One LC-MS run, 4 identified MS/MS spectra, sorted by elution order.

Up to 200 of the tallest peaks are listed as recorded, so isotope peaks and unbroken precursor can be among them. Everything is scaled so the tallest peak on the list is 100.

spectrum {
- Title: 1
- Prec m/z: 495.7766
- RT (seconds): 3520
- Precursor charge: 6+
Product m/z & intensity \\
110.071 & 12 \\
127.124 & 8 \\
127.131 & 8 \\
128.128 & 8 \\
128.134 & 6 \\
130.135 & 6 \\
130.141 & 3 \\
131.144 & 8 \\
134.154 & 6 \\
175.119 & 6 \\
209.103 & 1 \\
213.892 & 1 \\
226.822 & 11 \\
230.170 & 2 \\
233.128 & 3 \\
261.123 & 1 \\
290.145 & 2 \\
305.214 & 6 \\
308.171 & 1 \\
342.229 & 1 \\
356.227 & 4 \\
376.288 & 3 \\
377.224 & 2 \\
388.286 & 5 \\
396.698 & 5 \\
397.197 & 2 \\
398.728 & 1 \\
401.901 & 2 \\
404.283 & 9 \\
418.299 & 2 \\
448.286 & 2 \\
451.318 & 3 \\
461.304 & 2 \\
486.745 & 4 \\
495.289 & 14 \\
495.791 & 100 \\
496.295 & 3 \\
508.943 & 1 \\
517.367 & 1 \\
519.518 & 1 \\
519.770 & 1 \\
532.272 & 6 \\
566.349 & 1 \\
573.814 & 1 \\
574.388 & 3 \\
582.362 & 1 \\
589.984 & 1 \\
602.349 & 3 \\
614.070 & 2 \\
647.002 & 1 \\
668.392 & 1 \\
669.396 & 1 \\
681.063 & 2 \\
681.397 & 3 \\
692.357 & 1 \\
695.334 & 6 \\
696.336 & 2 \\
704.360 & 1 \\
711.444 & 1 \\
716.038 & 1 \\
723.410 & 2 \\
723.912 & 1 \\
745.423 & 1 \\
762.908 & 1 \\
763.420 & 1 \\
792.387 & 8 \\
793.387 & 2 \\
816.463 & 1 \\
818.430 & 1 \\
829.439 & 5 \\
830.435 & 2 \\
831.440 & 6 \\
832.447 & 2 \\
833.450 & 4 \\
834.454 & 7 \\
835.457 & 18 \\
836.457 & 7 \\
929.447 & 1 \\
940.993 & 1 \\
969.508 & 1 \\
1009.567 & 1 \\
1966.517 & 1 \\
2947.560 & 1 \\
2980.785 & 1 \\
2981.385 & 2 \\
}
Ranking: {"(tmtpro)-VIGHLAHGNLEYK(tmtpro)HPYLEDR": "99%"}
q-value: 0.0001; Neutral mass: 2968.616 Da
Explained peaks: Imm-H at 110.071; b1+ at 404.283; reporter ion at 128.128; y6+ at 792.387; reporter ion at 131.144; reporter ion at 127.131; reporter ion at 127.124; reporter ion at 130.135; tag ion at 305.214; reporter ion at 134.154; y5+ at 695.334; y1+ at 175.119; y4+ at 532.272; reporter ion at 128.134; y6++ at 396.698; b4++ at 356.227; b3+ at 574.388; b9++ at 602.349; internal PY-CO at 233.128; reporter ion at 130.141; a1+ at 376.288; b13+++ isotope at 681.397; b9+++ at 401.901; y2+ at 290.145; b13+++ at 681.063; b6++ at 448.286; b11++ at 723.410; y6+ isotope at 793.387; y6++ isotope at 397.197; y5+ isotope at 696.336; y18+++ at 818.430; y14+++ at 692.357; internal IGH at 308.171; b2+ at 517.367; y15+++ at 716.038; y9++ at 762.908; b11++ isotope at 723.912; internal PY at 261.123; y9+++ at 508.943; b4+ at 711.444; y7+ at 929.447; internal AH at 209.103; y13++ at 969.508; y12++ at 940.993

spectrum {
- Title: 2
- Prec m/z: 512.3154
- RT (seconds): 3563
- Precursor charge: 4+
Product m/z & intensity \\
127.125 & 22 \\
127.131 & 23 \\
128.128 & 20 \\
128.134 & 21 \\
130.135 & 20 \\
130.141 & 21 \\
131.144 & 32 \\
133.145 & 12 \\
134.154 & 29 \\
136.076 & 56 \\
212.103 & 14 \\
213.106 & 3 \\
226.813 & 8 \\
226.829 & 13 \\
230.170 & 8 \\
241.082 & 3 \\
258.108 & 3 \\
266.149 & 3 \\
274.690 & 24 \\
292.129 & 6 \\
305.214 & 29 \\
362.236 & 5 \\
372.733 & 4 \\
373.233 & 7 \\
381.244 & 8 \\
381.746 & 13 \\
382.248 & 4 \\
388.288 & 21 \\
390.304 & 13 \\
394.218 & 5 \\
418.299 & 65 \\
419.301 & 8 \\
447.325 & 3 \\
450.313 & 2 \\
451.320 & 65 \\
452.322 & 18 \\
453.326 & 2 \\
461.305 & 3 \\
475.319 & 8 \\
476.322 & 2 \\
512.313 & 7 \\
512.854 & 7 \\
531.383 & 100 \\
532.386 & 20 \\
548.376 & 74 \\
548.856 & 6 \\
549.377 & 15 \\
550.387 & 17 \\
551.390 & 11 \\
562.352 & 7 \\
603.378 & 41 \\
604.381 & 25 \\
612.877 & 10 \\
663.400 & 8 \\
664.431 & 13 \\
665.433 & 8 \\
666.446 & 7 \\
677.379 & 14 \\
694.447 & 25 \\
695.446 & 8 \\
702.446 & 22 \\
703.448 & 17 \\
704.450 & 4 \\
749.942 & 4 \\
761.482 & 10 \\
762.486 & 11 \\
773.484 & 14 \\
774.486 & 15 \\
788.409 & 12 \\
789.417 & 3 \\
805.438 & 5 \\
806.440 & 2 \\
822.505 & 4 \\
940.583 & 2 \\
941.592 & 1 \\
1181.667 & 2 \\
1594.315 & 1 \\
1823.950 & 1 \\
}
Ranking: {"(tmtpro)-ILYQEK(tmtpro)DPK(tmtpro)": "99%"}
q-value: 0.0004; Neutral mass: 2045.232 Da
Explained peaks: b2+ at 531.383; y2+ at 548.376; b1+ at 418.299; y1+ at 451.320; Imm-Y at 136.076; reporter ion at 131.144; reporter ion at 134.154; tag ion at 305.214; b3+ at 694.447; y2++ at 274.690; reporter ion at 127.131; reporter ion at 127.125; reporter ion at 130.141; reporter ion at 128.134; reporter ion at 130.135; b2+ isotope at 532.386; reporter ion at 128.128; y1+ isotope at 452.322; y2+ isotope at 549.377; internal EK(tmtpro)D at 677.379; a1+ at 390.304; reporter ion at 133.145; y5++ at 612.877; y3+ at 663.400; b1+ isotope at 419.301; b3+ isotope at 695.446; a3+ at 666.446; internal EK(tmtpro) at 562.352; precursor++++ at 512.313; internal YQ at 292.129; internal QEK(tmtpro)D at 805.438; b7++ at 749.942; b4+ at 822.505; internal QE at 258.108; y1+ 2nd isotope at 453.326; internal QEK(tmtpro)D isotope at 806.440
Probably co-isolated: (tmtpro)-GIAGVAPNVK(tmtpro), charge 3, m/z 511.99; its peaks: b2+ at 475.319; y2+ at 550.387; b4+ at 603.378; y3+ at 664.431; b5+ at 702.446; y4+ at 761.482; b6+ at 773.484

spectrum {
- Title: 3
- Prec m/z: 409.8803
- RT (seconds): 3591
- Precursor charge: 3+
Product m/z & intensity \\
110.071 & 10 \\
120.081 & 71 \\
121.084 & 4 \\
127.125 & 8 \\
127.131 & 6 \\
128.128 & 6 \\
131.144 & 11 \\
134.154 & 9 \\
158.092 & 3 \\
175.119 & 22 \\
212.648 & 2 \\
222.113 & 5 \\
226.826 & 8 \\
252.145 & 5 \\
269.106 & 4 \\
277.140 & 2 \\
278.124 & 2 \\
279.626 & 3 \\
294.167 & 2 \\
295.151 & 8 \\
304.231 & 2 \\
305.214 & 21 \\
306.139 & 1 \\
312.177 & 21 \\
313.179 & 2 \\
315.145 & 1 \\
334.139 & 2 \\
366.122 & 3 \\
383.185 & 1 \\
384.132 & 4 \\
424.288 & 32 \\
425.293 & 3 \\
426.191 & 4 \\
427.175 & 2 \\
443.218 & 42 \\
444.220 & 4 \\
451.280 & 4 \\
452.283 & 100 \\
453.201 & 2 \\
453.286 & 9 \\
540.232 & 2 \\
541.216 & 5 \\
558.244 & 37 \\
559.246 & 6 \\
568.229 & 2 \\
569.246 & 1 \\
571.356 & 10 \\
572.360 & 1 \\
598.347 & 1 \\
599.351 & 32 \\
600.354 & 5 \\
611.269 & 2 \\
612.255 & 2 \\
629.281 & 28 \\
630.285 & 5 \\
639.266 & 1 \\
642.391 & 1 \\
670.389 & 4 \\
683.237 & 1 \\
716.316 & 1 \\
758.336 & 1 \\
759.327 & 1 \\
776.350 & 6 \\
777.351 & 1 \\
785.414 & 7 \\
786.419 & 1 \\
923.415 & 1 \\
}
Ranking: {"(tmtpro)-FFADMHR": "99%"}
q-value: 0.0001; Neutral mass: 1226.619 Da
Explained peaks: b1+ at 452.283; Imm-F at 120.081; y3+ at 443.218; y4+ at 558.244; b2+ at 599.351; a1+ at 424.288; y5+ at 629.281; y1+ at 175.119; tag ion at 305.214; y2+ at 312.177; reporter ion at 131.144; Imm-H at 110.071; a2+ at 571.356; reporter ion at 134.154; b1+ isotope at 453.286; y2-NH3+ at 295.151; reporter ion at 127.125; b4+ at 785.414; reporter ion at 127.131; reporter ion at 128.128; y6+ at 776.350; y4+ isotope at 559.246; y3++ at 222.113; y4-NH3+ at 541.216; y5+ isotope at 630.285; b2+ isotope at 600.354; internal MH at 269.106; b3+ at 670.389; y3+ isotope at 444.220; Imm-F isotope at 121.084; internal DMH at 384.132; y3-NH3+ at 426.191; y1-NH3+ at 158.092; y4++ at 279.626; a1+ isotope at 425.293; y5-NH3+ at 612.255; y5-H2O+ at 611.269; y2-H2O+ at 294.167; internal FAD at 334.139; y4-H2O+ at 540.232; y2+ isotope at 313.179; a2+ isotope at 572.360; y6+ isotope at 777.351; b4+ isotope at 786.419; y5-H2O++ at 306.139; y6-NH3+ at 759.327; a3+ at 642.391; y5++ at 315.145; y6-H2O+ at 758.336

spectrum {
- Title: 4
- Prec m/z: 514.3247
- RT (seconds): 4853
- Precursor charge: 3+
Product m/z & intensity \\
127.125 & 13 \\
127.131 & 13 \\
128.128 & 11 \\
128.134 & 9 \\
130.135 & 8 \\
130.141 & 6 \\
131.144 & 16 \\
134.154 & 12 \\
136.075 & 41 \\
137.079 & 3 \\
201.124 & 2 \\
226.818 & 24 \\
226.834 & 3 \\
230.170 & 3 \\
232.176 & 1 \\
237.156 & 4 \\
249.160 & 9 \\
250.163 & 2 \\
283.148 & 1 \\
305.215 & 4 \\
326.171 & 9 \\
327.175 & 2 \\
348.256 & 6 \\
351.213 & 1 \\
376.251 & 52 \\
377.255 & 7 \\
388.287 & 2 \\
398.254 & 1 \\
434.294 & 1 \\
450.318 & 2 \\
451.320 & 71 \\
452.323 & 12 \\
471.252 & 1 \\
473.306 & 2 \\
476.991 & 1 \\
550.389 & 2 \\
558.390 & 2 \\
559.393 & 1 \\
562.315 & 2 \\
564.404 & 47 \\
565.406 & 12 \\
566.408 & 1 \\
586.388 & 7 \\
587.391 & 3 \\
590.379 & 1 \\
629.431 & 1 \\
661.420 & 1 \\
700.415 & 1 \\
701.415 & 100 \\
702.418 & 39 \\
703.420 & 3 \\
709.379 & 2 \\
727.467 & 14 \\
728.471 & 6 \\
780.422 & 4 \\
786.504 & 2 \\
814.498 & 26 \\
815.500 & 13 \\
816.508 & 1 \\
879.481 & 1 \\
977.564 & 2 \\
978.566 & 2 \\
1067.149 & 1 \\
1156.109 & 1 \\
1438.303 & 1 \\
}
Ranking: {"(tmtpro)-APLDIYLK(tmtpro)": "99%"}
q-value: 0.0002; Neutral mass: 1539.952 Da
Explained peaks: b4+ at 701.415; y1+ at 451.320; b1+ at 376.251; y2+ at 564.404; Imm-Y at 136.075; b4+ isotope at 702.418; b5+ at 814.498; reporter ion at 131.144; y3+ at 727.467; reporter ion at 127.125; reporter ion at 127.131; b5+ isotope at 815.500; reporter ion at 134.154; y2+ isotope at 565.406; y1+ isotope at 452.323; reporter ion at 128.128; reporter ion at 128.134; internal PLD at 326.171; reporter ion at 130.135; b1+ isotope at 377.255; b3+ at 586.388; reporter ion at 130.141; a1+ at 348.256; y3+ isotope at 728.471; tag ion at 305.215; b4+ 2nd isotope at 703.420; b3+ isotope at 587.391; Imm-Y isotope at 137.079; b6+ isotope at 978.566; b6+ at 977.564; a5+ at 786.504; a3+ at 558.390; b2+ at 473.306; internal PLD isotope at 327.175; b5+ 2nd isotope at 816.508; y2+ 2nd isotope at 566.408; a3+ isotope at 559.393; y1-NH3+ at 434.294

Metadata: enzyme=trypsin. Mass spectrometer used: Orbitrap Fusion Lumos.